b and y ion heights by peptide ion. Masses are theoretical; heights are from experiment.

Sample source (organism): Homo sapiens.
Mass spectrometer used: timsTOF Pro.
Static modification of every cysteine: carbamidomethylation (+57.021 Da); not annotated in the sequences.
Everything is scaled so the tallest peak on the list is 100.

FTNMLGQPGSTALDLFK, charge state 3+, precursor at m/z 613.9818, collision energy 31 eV
524.7873/100.0 y10++
607.2908/62.1 b5
706.4134/52.6 y6
363.1663/51.2 b3
494.2068/44.1 b4
951.5146/38.9 y9
407.2653/35.5 y3
522.2922/34.6 y4
807.4611/30.3 y7
635.3763/27.5 y5
664.3123/25.6 b6
894.4931/25.6 y8
294.1812/24.2 y2
792.3709/23.7 b7
946.4451/23.2 b9
1048.5674/16.6 y10
1233.6473/9.0 y12

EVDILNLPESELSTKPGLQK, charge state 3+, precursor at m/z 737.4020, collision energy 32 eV
344.1452/100.0 b3
971.5884/97.4 y9
763.9249/86.7 y14++
877.4883/85.0 y16++
991.5439/85.0 y18++
570.3134/84.1 b5
684.3563/78.8 b6
670.4246/75.2 y6
542.3297/71.7 y5
457.2293/63.7 b4
797.4404/58.4 b7
820.9464/53.1 y15++
707.3828/52.2 y13++
1187.6631/47.8 y11
445.2769/38.9 y4
858.5043/25.7 y8
1413.7584/15.9 y13
771.4723/10.6 y7

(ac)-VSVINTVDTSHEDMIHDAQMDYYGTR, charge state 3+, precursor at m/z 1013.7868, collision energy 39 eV
659.3148/100.0 y5
922.8826/96.5 y15++
905.3822/95.6 y7
1243.0233/76.1 y21++
1104.4779/72.6 y9
441.2708/71.7 b4
328.1867/66.4 b3
496.2514/64.6 y4
229.1183/61.1 b2
1085.4519/61.1 y18++
1219.5048/58.4 y10
1142.9653/56.6 y19++
1356.5637/53.1 y11
1067.9891/52.2 b19++
1300.0448/50.4 y22++
774.3417/47.8 y6
991.4120/47.8 y16++
555.3137/46.9 b5
800.8478/46.9 y13++
656.3614/43.4 b6
1356.5869/37.2 y23++
755.4298/35.4 b7
1192.4995/34.5 y20++
1034.9280/30.1 y17++
678.7855/8.0 y11++

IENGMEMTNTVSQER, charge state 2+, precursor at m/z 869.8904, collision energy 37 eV
618.3206/100.0 y5
357.1768/73.1 b3
519.2521/72.2 y4
304.1616/68.5 y2
1496.6469/66.7 y13
805.3219/63.9 b7
674.2814/54.6 b6
545.2388/50.9 b5
934.4589/50.9 y8
719.3682/43.5 y6
833.4112/39.8 y7
1194.5419/36.1 y10
1065.4994/22.2 y9

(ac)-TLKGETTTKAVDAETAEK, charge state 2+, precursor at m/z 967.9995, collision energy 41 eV
763.3469/100.0 y7
577.2828/84.5 y5
648.3199/82.1 y6
1073.5837/70.2 b10
448.2402/66.7 y4
1172.6521/66.7 b11
1487.7588/57.1 b14
1002.5466/47.6 b9
933.4524/34.5 y9